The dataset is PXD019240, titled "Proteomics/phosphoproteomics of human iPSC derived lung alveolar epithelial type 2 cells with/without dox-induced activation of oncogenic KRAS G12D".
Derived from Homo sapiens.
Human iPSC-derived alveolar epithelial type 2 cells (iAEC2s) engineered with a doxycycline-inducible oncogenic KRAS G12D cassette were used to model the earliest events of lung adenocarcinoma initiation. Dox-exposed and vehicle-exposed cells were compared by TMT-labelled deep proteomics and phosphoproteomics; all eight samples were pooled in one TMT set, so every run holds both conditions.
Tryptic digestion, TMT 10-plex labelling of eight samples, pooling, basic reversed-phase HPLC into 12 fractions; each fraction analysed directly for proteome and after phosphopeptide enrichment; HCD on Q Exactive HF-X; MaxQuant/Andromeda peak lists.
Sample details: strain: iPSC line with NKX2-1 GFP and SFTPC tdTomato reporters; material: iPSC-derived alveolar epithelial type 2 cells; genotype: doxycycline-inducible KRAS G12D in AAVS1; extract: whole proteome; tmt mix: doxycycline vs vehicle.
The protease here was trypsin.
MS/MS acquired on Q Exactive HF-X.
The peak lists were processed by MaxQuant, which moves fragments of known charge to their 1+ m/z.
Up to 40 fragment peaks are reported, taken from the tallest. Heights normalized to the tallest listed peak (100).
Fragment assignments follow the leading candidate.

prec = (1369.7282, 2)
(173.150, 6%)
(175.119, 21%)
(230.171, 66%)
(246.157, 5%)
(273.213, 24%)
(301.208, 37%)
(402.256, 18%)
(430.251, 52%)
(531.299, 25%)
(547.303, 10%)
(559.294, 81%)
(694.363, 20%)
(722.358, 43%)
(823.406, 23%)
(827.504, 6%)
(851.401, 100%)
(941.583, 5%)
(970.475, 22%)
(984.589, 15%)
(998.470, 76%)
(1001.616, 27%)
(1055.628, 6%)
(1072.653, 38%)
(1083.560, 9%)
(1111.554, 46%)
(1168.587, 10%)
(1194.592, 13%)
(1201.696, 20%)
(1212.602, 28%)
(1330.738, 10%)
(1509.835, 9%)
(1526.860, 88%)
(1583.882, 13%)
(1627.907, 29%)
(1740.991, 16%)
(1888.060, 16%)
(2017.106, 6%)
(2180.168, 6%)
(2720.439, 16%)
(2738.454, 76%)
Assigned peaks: 175.119 = y1; 246.157 = y2; 547.303 = y5; 1001.616 = y7; 1072.653 = y8; 1201.696 = y9; 1330.738 = y10; 1526.860 = y12; 1627.907 = y13; 1740.991 = y14; 1888.060 = y15; 2017.106 = y16; 2180.168 = y17; 301.208 = b1; 430.251 = b2; 559.294 = b3; 722.358 = b4; 851.401 = b5; 998.470 = b6; 1111.554 = b7; 1212.602 = b8; 984.589 = y7-NH3; 1055.628 = y8-NH3; 1509.835 = y12-NH3; 1194.592 = b8-H2O; 273.213 = a1; 402.256 = a2; 531.299 = a3; 694.363 = a4; 823.406 = a5; 970.475 = a6; 1083.560 = a7; 2738.454 = prec; 827.504 = int. PK[+229.1629]GMLA; 230.171 = intact tag
Candidates:
1. [+229.1629]-AEEYEFLTPVEEAPK[+229.1629]GMLAR (confidence 99%)
Error: +0.6 ppm | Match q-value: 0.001 | Protein: Rho GDP-dissociation inhibitor 1 (ARHGDIA, P52565) | Residues: 153-172 | Taxon: Homo sapiens | Precursor neutral mass: 2737.442 Da